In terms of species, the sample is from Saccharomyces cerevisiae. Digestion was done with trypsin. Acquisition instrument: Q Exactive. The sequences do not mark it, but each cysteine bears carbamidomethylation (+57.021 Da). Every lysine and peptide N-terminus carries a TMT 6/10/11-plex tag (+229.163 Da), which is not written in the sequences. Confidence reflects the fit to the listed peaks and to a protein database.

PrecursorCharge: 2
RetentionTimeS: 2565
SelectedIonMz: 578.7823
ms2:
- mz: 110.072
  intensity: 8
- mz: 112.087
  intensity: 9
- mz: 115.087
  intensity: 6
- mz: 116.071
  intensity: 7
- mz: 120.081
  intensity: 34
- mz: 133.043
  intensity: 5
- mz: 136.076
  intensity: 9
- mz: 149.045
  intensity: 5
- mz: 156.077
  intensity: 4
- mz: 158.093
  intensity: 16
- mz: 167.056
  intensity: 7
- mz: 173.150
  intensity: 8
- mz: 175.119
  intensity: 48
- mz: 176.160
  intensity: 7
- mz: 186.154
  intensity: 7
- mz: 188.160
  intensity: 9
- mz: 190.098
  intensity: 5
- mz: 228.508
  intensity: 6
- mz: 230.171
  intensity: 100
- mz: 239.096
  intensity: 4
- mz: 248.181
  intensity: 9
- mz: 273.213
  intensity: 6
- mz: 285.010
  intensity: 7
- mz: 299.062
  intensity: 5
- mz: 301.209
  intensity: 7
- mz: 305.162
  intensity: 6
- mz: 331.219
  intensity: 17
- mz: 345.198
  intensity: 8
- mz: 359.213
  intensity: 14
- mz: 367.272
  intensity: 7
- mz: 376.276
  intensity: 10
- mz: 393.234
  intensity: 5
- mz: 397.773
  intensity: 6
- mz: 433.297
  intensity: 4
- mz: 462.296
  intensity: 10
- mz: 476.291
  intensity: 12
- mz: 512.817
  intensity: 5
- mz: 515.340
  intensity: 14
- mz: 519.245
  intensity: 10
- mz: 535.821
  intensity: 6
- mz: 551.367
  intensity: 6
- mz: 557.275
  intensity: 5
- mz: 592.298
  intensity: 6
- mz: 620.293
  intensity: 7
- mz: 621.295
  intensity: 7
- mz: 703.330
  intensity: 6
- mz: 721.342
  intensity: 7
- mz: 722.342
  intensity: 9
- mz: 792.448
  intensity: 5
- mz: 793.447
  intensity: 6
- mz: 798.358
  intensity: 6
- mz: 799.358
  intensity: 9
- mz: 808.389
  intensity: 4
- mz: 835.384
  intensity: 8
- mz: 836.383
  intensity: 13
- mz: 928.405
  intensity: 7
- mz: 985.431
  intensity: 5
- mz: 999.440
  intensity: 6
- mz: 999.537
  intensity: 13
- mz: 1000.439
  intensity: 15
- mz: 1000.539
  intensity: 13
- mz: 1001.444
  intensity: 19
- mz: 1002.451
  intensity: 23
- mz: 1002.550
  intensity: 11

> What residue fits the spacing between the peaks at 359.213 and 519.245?
Between the peaks lies a gap of 160.032, matching cysteine (C) with carbamidomethylation, for which the residue mass is 160.031.

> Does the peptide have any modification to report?
No.

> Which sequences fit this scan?
ECTTNFR [confident, 98%]

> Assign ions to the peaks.
- immonium R-NH3, 112.087
- immonium F, 120.081
- immonium C(cam), 133.043
- y_1-NH3, 158.093
- y_1, 175.119
- cleaved tag, 230.171
- y_2-NH3, 305.162
- a_1, 331.219
- b_1, 359.213
- b_2, 519.245
- a_3, 592.298
- b_3, 620.293
- y_5-NH3, 621.295
- b_4-H2O, 703.330
- b_4, 721.342
- y_6, 798.358
- b_5, 835.384